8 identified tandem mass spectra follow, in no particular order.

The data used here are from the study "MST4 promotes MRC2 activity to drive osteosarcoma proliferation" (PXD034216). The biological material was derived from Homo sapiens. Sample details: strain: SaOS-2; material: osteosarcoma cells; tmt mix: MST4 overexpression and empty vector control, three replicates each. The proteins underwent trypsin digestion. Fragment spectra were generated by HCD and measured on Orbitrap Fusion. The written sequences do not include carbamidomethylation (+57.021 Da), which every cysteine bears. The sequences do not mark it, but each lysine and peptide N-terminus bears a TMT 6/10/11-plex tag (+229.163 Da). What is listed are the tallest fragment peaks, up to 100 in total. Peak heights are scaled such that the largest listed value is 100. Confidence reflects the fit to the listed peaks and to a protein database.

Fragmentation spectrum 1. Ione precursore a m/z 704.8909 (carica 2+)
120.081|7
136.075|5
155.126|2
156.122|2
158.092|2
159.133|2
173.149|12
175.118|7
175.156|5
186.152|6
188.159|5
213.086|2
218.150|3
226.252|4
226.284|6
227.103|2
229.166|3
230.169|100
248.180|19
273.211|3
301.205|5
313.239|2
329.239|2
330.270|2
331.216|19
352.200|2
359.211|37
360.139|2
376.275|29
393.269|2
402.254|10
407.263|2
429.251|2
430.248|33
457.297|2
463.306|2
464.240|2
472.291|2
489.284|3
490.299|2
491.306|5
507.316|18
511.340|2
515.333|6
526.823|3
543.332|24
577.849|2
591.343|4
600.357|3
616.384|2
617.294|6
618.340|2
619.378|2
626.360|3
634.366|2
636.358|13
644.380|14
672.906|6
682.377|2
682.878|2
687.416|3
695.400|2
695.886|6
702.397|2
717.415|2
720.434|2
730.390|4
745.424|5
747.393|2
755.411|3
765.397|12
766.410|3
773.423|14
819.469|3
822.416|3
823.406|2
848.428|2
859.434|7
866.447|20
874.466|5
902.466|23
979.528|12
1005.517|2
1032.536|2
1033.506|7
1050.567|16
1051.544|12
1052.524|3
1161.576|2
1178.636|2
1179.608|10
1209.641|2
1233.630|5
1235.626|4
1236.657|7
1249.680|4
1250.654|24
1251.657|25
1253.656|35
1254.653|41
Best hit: EALTEEMK
Confidence: 99%
Mass error: -0.9 ppm; Explained intensity: 53%; Protein match: Protein phosphatase 1 regulatory subunit 21 (PPP1R21, Q6ZMI0)
Peak labels: y1 at 376.275; y2 at 507.316; y3 at 636.358; y4 at 765.397; y5 at 866.447; y6 at 979.528; y7 at 1050.567; b1 at 359.211; b2 at 430.248; b3 at 543.332; b4 at 644.380; b5 at 773.423; b6 at 902.466; b7 at 1033.506; y3-18 at 618.340; y4-18 at 747.393; b5-18 at 755.411; a1 at 331.216; a2 at 402.254; a3 at 515.333; a4 at 616.384; a5 at 745.424; a6 at 874.466; parent-18(2+) at 695.886; int(TEE) at 360.139; intact tag at 230.169

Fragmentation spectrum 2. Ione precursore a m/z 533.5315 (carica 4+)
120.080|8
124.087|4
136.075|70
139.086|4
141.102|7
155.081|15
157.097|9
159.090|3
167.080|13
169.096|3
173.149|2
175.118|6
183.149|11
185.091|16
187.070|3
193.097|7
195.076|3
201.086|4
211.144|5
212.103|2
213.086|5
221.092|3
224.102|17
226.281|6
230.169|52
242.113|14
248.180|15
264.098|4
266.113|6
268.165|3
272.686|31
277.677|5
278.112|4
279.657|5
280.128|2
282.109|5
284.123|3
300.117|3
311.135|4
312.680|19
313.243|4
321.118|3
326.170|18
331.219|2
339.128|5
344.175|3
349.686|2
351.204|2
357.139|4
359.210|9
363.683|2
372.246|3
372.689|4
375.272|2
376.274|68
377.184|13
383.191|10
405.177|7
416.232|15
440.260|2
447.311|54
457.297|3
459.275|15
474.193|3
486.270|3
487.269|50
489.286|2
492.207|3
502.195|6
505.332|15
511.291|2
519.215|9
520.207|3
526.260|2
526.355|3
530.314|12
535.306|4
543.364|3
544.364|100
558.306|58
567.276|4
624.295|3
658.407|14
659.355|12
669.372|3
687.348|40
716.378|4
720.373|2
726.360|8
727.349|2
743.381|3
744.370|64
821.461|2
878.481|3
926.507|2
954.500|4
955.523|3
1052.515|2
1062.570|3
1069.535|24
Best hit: EGAAEGPLDPSGYNPAK
Confidence: 99%
Mass error: -1.4 ppm; Explained intensity: 82%; Protein match: DNA ligase 1 (LIG1, P18858)
Peak labels: y1 at 376.274; y2 at 447.311; y3 at 544.364; y3(2+) at 272.686; y4 at 658.407; y5 at 821.461; y6 at 878.481; y8 at 1062.570; b1 at 359.210; b2 at 416.232; b3 at 487.269; b4 at 558.306; b5 at 687.348; b6 at 744.370; b8 at 954.500; b9 at 1069.535; y3-18 at 526.355; b6-18 at 726.360; a1 at 331.219; a3 at 459.275; a4 at 530.314; a5 at 659.355; a6 at 716.378; a8 at 926.507; int(PA-28) at 141.102; int(GP) at 155.081; int(PS-28) at 157.097; int(PS-18) at 167.080; int(PA) at 169.096; int(PL-28) at 183.149; int(PS) at 185.091; int(EG) at 187.070; int(GY-28) at 193.097; int(AE) at 201.086; int(PL) at 211.144; int(NP) at 212.103; int(DP) at 213.086; int(GY) at 221.092; int(PSG-18) at 224.102; int(PSG) at 242.113; int(EGP-18) at 266.113; int(GPL) at 268.165; int(YN) at 278.112; int(DPS-18) at 282.109; int(EGP) at 284.123; int(DPS) at 300.117; int(PLD) at 326.170; int(DPSG) at 357.139; int(GPLD) at 383.191; int(PSGY) at 405.177; int(PSGYN) at 519.215; int(PLDPSG) at 567.276; imm Y at 136.075; intact tag at 230.169

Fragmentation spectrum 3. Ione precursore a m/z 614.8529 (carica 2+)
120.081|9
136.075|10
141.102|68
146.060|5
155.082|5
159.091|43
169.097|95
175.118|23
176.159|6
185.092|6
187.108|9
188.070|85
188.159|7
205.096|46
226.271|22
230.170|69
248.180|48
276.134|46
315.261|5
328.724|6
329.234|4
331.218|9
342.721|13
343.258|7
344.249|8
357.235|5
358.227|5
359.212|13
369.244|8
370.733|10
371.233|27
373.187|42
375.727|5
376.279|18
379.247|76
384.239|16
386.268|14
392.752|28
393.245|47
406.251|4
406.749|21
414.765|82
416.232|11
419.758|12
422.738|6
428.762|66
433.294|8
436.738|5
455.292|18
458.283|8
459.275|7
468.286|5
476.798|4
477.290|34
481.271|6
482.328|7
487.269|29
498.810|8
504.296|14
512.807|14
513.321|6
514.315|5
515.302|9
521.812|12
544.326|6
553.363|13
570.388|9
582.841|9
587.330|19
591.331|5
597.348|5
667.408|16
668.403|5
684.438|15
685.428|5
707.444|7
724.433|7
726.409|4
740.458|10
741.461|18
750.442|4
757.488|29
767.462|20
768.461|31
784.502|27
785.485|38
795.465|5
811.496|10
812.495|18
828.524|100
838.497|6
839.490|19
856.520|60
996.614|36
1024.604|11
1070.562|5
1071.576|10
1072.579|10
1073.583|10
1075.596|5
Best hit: RLANTAPAW
Confidence: 99%
Mass error: -1.2 ppm; Explained intensity: 45%; Protein match: SWI/SNF-related matrix-associated actin-dependent regulator of chromatin subfamily B member 1 (SMARCB1, Q12824)
Peak labels: y1 at 205.096; y2 at 276.134; y3 at 373.187; b1 at 386.268; b3 at 570.388; b4 at 684.438; b4(2+) at 342.721; b5 at 785.485; b5(2+) at 393.245; b6 at 856.520; b6(2+) at 428.762; b7(2+) at 477.290; b8 at 1024.604; b8(2+) at 512.807; b2-17 at 482.328; b3-17 at 553.363; b4-17 at 667.408; b5-18 at 767.462; b5-17 at 768.461; b5-18(2+) at 384.239; b6-17 at 839.490; b6-18(2+) at 419.758; b7-18(2+) at 468.286; b8-17(2+) at 504.296; a5 at 757.488; a6 at 828.524; a8 at 996.614; imm W at 159.091; intact tag at 230.170

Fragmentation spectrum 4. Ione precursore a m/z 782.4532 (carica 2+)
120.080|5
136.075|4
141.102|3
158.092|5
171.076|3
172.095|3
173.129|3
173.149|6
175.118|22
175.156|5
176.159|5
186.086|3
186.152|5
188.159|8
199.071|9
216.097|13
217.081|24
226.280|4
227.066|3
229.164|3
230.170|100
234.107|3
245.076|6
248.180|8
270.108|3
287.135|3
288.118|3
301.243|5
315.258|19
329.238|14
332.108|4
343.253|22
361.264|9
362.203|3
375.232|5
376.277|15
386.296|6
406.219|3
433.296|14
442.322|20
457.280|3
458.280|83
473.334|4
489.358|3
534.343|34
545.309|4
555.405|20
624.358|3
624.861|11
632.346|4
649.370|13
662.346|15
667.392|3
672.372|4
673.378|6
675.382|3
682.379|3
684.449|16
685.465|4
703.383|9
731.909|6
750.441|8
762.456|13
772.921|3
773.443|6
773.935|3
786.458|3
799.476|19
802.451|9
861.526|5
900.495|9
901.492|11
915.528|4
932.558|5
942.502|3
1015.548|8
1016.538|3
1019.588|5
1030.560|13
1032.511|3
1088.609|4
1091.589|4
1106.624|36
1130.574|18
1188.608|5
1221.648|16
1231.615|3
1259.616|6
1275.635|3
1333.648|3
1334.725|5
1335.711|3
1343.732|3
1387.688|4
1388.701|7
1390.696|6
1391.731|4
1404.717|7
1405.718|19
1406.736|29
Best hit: LDSSAVLDTGK
Confidence: 99%
Mass error: -0.2 ppm; Explained intensity: 45%; Protein match: Leucine-rich PPR motif-containing protein, mitochondrial (LRPPRC, P42704)
Peak labels: y1 at 376.277; y2 at 433.296; y3 at 534.343; y4 at 649.370; y5 at 762.456; y6 at 861.526; y7 at 932.558; y8 at 1019.588; y9 at 1106.624; y10 at 1221.648; b1 at 343.253; b2 at 458.280; b3 at 545.309; b4 at 632.346; b5 at 703.383; b6 at 802.451; b7 at 915.528; b8 at 1030.560; y9-18 at 1088.609; a1 at 315.258; a5 at 675.382; parent-18(2+) at 773.443; parent-17(2+) at 773.935; intact tag at 230.170

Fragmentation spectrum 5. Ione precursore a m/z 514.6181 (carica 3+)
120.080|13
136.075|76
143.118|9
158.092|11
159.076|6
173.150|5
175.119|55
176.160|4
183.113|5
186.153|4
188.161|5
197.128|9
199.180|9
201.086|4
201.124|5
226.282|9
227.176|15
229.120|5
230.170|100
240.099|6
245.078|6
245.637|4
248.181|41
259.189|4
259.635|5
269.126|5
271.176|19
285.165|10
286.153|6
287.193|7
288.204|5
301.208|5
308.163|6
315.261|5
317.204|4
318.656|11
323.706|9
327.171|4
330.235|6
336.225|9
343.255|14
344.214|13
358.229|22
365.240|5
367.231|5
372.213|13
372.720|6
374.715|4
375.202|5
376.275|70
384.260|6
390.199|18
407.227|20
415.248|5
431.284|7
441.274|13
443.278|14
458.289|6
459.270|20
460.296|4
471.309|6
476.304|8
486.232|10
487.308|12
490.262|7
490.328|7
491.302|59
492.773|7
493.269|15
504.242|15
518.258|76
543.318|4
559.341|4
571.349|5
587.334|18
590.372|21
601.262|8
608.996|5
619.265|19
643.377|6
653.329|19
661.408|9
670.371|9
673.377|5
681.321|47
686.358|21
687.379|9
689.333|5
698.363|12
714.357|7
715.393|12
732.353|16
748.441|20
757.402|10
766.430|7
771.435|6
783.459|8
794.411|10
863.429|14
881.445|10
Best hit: CQYISAVDK
Confidence: 99%
Mass error: -0.0 ppm; Explained intensity: 41%; Protein match: Dual E2 ubiquitin-conjugating enzyme/E3 ubiquitin-protein ligase BIRC6 (BIRC6, Q9NR09)
Peak labels: y1 at 376.275; y2 at 491.302; y3 at 590.372; y4 at 661.408; y5 at 748.441; b1 at 390.199; b2 at 518.258; b3 at 681.321; b4 at 794.411; b5 at 881.445; b5-18 at 863.429; a2 at 490.262; a3 at 653.329; imm Y at 136.075; intact tag at 230.170

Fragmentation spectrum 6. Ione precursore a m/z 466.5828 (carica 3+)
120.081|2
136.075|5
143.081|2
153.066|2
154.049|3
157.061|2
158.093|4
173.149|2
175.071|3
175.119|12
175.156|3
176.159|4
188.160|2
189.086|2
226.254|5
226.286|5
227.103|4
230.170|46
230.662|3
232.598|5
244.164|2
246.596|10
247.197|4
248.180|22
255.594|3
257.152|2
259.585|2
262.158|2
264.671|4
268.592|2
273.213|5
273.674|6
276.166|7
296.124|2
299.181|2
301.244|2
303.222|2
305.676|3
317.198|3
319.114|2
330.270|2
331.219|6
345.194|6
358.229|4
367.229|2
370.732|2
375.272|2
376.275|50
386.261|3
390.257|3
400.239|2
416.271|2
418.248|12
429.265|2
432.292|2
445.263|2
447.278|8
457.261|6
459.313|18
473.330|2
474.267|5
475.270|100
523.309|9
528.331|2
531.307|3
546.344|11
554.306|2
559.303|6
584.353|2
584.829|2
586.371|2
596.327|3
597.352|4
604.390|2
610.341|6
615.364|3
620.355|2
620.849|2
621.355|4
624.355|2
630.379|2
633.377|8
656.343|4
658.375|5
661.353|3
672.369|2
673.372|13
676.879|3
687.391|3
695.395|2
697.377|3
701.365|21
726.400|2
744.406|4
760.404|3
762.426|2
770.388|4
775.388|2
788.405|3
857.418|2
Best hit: TSGPESSM[+15.9949]K
Confidence: 99%
Mass error: -0.6 ppm; Explained intensity: 59%; Protein match: Pogo transposable element with ZNF domain (POGZ, Q7Z3K3)
Peak labels: y1 at 376.275; y2 at 523.309; y2(2+) at 262.158; y3 at 610.341; y3(2+) at 305.676; y4 at 697.377; b1 at 331.219; b2 at 418.248; b3 at 475.270; b5 at 701.365; y2-64 at 459.313; y3-64 at 546.344; y3-64(2+) at 273.674; y4-64 at 633.377; b2-18 at 400.239; b3-18 at 457.261; b6-18 at 770.388; b7-18 at 857.418; a1 at 303.222; a2 at 390.257; a3 at 447.278; a5 at 673.372; int(SS-18) at 157.061; int(SS) at 175.071; int(PE) at 227.103; intact tag at 230.170

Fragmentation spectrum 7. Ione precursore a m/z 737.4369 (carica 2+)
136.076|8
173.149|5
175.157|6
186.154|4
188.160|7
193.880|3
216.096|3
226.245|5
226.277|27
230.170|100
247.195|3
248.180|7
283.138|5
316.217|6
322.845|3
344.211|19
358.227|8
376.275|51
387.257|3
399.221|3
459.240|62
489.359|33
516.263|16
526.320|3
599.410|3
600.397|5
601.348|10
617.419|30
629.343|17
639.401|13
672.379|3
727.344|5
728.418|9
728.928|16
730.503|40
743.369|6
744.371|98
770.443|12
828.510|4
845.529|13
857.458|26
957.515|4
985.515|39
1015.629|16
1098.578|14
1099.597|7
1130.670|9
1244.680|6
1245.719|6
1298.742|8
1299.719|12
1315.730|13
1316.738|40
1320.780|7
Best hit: NDGLDIQLK
Confidence: 99%
Mass error: -0.8 ppm; Explained intensity: 71%; Protein match: Protein diaphanous homolog 3 (DIAPH3, Q9NSV4)
Peak labels: y1 at 376.275; y2 at 489.359; y3 at 617.419; y4 at 730.503; y5 at 845.529; y7 at 1015.629; y8 at 1130.670; b1 at 344.211; b2 at 459.240; b3 at 516.263; b4 at 629.343; b5 at 744.371; b6 at 857.458; b7 at 985.515; y3-18 at 599.410; y3-17 at 600.397; y5-17 at 828.510; b5-17 at 727.344; a1 at 316.217; a4 at 601.348; a7 at 957.515; parent-17(2+) at 728.928; int(GLDI) at 399.221; intact tag at 230.170

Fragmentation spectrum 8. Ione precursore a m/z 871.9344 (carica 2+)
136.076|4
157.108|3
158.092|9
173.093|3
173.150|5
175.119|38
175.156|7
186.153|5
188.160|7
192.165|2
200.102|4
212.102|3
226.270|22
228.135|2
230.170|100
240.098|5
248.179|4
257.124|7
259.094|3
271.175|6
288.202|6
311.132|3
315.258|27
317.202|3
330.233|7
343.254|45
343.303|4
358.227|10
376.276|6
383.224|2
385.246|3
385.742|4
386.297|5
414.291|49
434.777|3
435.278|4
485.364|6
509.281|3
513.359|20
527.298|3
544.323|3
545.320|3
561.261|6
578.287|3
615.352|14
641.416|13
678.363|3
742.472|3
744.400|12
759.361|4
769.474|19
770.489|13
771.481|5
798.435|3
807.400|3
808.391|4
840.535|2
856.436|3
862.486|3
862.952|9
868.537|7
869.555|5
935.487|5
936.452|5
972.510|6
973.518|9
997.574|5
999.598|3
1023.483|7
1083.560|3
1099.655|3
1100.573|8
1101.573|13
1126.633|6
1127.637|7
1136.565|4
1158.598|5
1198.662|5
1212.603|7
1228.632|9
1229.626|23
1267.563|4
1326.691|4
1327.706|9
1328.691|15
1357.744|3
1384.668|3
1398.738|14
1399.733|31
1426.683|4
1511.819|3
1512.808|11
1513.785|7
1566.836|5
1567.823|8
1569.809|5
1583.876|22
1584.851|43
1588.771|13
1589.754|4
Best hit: SSSSTEQSLMMGLR
Confidence: 90%
Mass error: +0.0 ppm; Explained intensity: 21%; Protein match: Zinc finger protein 687 (ZNF687, Q8N1G0)
Peak labels: y1 at 175.119; y2 at 288.202; y8 at 935.487; y13 at 1426.683; b1 at 317.202; b6 at 808.391; b7 at 936.452; b8 at 1023.483; b9 at 1136.565; y1-18 at 157.108; y1-17 at 158.092; y2-17 at 271.175; intact tag at 230.170